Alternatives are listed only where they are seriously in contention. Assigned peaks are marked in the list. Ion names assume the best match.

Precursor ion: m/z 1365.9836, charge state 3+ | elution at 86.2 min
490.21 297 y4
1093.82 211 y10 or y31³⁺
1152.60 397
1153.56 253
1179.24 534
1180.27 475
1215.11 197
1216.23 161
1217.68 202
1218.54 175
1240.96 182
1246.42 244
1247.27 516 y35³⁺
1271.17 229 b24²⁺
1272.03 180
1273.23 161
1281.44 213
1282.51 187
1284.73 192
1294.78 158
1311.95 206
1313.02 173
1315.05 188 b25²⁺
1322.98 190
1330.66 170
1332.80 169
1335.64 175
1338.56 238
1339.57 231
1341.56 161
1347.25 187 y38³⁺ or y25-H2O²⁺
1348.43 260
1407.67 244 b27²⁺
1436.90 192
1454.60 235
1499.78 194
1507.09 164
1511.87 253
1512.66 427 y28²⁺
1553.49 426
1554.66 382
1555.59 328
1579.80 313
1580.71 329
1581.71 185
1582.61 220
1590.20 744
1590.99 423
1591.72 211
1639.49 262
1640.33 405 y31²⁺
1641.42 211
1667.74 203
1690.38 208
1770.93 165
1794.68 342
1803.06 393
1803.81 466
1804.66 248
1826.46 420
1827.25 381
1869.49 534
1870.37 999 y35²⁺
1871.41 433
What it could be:
* GADIPTYVVGVNAQDYDHDVANIISNASCTTNCLAPFVK (prob. 90%)
Molecular formula: C178H275N47O60S2
Calculated monoisotopic mass: 4094.9354 Da

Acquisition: Digested with trypsin. Fragmentation method: CID. MS2 resolution: low (0.5 m/z tolerance).